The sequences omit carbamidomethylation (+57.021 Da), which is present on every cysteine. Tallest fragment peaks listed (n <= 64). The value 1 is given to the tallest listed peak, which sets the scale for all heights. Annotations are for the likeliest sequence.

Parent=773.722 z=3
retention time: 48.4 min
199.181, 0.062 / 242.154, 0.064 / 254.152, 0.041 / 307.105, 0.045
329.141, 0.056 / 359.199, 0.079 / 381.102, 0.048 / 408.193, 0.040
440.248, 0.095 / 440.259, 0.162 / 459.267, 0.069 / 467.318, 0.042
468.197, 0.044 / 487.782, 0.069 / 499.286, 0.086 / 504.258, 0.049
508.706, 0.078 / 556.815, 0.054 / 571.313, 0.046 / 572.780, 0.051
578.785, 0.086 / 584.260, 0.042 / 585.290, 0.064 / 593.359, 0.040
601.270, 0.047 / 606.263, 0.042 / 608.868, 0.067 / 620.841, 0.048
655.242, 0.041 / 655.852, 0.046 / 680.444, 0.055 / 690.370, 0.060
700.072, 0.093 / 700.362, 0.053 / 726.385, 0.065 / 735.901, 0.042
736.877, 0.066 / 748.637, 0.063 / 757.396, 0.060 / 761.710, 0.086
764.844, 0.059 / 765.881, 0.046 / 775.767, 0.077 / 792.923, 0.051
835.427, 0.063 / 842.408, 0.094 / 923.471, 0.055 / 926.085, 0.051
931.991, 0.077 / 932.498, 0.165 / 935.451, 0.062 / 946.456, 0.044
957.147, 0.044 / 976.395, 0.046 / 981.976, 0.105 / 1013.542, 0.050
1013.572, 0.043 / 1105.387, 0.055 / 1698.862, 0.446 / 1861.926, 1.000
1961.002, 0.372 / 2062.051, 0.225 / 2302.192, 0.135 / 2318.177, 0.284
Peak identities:
487.78 y8^2
700.36 y12^2
1698.86 y15 +DIA
1861.93 y16 +Y
1961.00 y17 +V
2062.05 y18 +T
359.20 b4
440.26 b5-H2O
931.99 b18-H2O^2
932.50 b18-H2O^2 M+1
Match: SGLTVYDIACGAHHTALLTYR
Estimated confidence: 90%
Calculated mass: 2318.1478 Da; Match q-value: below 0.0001

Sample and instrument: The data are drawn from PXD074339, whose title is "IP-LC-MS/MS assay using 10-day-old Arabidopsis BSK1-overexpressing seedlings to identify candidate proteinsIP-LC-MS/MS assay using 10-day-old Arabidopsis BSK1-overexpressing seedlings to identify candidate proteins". Sample origin: Arabidopsis thaliana. Sample conditions: material: seedlings; time: 10 days; extract: anti-GFP immunoprecipitation. Protease for the digest: trypsin. Tandem mass spectra were obtained on timsTOF Pro by means of CID fragmentation.